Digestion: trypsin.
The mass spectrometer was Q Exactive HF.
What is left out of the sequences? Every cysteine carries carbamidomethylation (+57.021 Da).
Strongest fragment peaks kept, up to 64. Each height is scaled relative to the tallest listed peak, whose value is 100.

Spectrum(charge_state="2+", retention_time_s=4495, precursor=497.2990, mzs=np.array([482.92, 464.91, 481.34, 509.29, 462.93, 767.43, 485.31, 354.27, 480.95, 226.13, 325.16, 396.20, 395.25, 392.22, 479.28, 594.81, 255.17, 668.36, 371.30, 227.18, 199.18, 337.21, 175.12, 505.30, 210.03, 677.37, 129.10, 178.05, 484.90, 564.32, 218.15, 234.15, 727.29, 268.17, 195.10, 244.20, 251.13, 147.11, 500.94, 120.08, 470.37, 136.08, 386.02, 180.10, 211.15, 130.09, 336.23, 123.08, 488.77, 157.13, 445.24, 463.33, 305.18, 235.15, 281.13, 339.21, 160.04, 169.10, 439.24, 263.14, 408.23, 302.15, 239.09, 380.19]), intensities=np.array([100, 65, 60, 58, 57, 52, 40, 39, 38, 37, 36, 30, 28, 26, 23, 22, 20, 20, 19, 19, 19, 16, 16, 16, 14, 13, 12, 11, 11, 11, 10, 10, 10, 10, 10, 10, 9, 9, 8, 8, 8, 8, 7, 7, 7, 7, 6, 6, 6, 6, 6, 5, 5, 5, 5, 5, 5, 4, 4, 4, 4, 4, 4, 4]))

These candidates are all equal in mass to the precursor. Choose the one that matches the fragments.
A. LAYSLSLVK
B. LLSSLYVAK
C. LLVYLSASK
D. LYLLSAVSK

Answer: C

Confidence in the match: 90%
Peak assignments:
129.10,y1-H2O
130.09,y1-NH3
136.08,Y immonium
147.11,y1
199.18,a2
227.18,b2
234.15,y2
305.18,y3
392.22,y4
505.30,y5
668.36,y6
767.43,y7